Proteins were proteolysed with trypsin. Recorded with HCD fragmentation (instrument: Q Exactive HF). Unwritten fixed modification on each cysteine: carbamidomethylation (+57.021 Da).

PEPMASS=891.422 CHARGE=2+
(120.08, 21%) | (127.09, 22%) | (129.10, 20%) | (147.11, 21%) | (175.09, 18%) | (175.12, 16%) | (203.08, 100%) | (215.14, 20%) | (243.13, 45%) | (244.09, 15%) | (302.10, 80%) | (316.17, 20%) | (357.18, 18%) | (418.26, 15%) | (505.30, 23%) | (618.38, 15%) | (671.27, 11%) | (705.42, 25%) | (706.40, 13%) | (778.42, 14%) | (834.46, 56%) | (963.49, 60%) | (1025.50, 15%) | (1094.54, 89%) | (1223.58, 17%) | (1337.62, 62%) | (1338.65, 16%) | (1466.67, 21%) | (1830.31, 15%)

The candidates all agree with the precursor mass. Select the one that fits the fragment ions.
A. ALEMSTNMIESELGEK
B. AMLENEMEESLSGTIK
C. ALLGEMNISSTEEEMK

Candidate B, AMLENEMEESLSGTIK.

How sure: confident
Marked peaks:
  203.08 b2
  1094.54 y10
  1337.62 y12
  963.49 y9
  834.46 y8
  243.13 LE internal
  705.42 y7
  505.30 y5
  1466.67 y13
  147.11 y1
  129.10 y1-H2O
  316.17 b3
  215.14 TI internal
  357.18 LEN internal
  175.09 a2
  1223.58 y11
  244.09 EN internal
  618.38 y6
  418.26 y4
  671.27 b6-NH3